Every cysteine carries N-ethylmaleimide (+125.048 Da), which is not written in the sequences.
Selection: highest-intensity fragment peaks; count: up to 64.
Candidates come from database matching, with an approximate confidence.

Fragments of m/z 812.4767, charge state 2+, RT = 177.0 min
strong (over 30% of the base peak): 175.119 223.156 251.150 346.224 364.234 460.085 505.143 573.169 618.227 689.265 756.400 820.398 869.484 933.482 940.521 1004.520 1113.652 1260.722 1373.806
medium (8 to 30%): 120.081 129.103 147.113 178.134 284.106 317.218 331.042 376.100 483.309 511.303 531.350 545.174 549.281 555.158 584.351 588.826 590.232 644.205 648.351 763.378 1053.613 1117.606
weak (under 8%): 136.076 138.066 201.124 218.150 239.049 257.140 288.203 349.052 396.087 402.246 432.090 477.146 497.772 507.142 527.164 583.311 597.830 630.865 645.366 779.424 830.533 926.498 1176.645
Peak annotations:
* 120.081 = F immonium
* 129.103 = y1-H2O
* 147.113 = y1
* 201.124 = y2-NH3
* 218.150 = y2
* 223.156 = a2
* 251.150 = b2
* 317.218 = y3
* 346.224 = b3-H2O
* 364.234 = b3
* 483.309 = a4
* 497.772 = b9(2+)
* 511.303 = b4
* 531.350 = y5
* 583.311 = PADTVV internal
* 588.826 = b11-H2O(2+)
* 597.830 = b11(2+)
* 630.865 = y12(2+)
* 645.366 = b12-H2O(2+)
* 830.533 = y8
* 1113.652 = y11
* 1176.645 = b11-H2O
* 1260.722 = y12
* 1373.806 = y13
Possible identities: {"HIIFPADTVVTIVAK": "secure, 99%"}
Error: -0.5 ppm; Intensity explained: 36%; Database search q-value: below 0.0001; From protein: Ataxin-2 homolog (Atx2, Q8SWR8)
Probable second peptide in the scan: CM(ox)ELALGDVM(ox)NIR [z=2] - y1 175.119, y2 288.203, b2 376.100, y3 402.246, b3 505.143, y4 549.281, b4 618.227, y5 648.351, b5 689.265, y6 763.378, y7 820.398, y8 933.482, y9 1004.520, y10 1117.606

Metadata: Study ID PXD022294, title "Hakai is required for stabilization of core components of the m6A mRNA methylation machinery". Sample organism: Drosophila melanogaster. Conditions of this sample: strain: S2R+; material: cells; genotype: control knockdown (lacZ dsRNA). The digestion used trypsin. Acquired on Q Exactive Plus with HCD.